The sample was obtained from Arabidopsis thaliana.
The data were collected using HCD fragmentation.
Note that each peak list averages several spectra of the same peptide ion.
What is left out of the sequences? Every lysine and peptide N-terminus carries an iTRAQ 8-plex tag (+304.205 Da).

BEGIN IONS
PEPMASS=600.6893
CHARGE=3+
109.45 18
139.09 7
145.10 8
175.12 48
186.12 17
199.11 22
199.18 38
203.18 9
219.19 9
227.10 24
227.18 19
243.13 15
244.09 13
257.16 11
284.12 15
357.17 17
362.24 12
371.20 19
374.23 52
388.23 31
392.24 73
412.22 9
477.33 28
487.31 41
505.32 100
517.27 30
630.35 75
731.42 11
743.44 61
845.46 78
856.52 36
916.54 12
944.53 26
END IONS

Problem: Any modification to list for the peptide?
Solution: Nope.

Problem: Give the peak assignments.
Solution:
y(1)	175.12
int PE-28	199.11
int LL-28	199.18
int PE	227.10
int LL	227.18
int LE	243.13
int EN	244.09
y(2)-17	257.16
int PEG	284.12
int LEN	357.17
y(3)-17	371.20
y(3)	388.23
b(1)	392.24
a(2)	477.33
b(2)-18	487.31
b(2)	505.32
y(4)	517.27
y(5)	630.35
b(4)	731.42
y(6)	743.44
b(6)	845.46
y(7)	856.52
a(7)	916.54
b(7)	944.53

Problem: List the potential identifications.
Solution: SLPEGGVLLLENVR (0.99)

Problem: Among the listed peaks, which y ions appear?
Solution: y1, y3, y4, y5, y6 and y7.

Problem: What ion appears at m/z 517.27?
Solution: Assignment for m/z 517.27: y(4), i.e. the last 4 residues (ENVR), charge 1+.

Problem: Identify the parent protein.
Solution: Phosphoglycerate kinase 1, chloroplastic (PGK1, Q9LD57), residues 184 to 197 (shared; other genes: 1).

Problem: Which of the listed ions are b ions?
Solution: b1, b2, b4, b6 and b7.